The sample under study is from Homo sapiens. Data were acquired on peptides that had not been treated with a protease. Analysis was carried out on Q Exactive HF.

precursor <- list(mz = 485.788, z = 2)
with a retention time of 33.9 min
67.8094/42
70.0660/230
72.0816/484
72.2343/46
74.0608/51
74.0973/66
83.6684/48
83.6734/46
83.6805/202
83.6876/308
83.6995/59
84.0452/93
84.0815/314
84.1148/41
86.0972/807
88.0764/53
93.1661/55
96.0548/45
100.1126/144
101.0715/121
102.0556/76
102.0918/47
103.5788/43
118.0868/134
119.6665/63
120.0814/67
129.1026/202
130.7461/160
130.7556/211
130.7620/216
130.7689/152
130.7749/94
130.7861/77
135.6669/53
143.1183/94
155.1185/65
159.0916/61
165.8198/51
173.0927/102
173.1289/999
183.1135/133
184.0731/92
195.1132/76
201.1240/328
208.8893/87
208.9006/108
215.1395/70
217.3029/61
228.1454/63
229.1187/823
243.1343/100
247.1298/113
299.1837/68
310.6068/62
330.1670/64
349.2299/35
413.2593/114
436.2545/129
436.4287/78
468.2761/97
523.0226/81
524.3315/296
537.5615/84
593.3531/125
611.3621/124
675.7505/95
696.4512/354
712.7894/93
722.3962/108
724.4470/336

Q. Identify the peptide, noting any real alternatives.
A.
1. ARAPKSIEV, very strong

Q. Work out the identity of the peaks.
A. y2-H2O 229.12; immonium L/I 86.10; immonium V 72.08; a7 696.45; b7 724.45; immonium K-NH3 84.08; b5 524.33; immonium P 70.07; y1 118.09; b6-H2O 593.35; b6 611.36; y2 247.13; immonium E-H2O 84.05; immonium E 102.06; b3 299.18; SIE internal 330.17; b2 228.15

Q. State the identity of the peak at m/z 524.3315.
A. The annotation at m/z 524.3315 is b5, which stands for the first 5 residues (ARAPK), charge 1+.

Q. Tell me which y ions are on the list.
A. y1 and y2.

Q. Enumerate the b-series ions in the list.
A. b2, b3, b5, b6 and b7.

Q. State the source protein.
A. ATPase WRNIP1 (WRNIP1, Q96S55), residues 585 to 593.